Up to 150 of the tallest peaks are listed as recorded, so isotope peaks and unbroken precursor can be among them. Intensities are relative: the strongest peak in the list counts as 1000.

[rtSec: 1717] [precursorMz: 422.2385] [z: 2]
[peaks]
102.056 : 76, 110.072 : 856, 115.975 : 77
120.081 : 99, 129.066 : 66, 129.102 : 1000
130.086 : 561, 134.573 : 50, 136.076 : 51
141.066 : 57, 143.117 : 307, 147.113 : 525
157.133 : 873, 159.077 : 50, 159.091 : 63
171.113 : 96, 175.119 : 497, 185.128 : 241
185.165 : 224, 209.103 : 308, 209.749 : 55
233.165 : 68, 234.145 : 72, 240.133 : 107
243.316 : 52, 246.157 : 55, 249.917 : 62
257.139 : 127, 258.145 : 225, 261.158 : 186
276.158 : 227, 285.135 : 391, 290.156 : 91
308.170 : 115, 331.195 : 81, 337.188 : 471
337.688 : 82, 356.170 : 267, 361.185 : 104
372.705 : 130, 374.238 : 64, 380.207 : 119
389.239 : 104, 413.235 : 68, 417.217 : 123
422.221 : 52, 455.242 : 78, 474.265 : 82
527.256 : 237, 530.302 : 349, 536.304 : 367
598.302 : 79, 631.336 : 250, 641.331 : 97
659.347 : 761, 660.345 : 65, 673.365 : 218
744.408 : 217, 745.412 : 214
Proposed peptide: VAHFLEK 99%
Modified residues: none; Chemical formula: C40H62N10O10; Monoisotopic mass: 842.4650 Da; Error: -3.1 ppm; Backbone bonds with an ion: 6 of 6; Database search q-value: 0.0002; Source protein: Coatomer subunit beta' (COPB2, P35606); Species: Homo sapiens; Observed mass: 842.462 Da; Order not shown by the fragments: none
Marked peaks: immonium E (102.056), immonium H (110.072), immonium F (120.081), y1-H2O (129.102), y1-NH3 (130.086), a2 (143.117), y1 (147.113), b2 (171.113), y2-H2O (258.145), y2 (276.158), b3 (308.170), y5^2+ (337.188), y5^2+ isotope (337.688), internal-AHF (356.170), y6^2+ (372.705), y3 (389.239), precursor-H2O^2+ (413.235), b4 (455.242), y4 (536.304), y5 (673.365), y6 (744.408)

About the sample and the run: Sample origin: Homo sapiens. Sample conditions: run type: fraction series; material: kidney cortex biopsy, pooled; fraction: gel slice 05. Protein cleavage by trypsin. MS instrument: Q Exactive HF.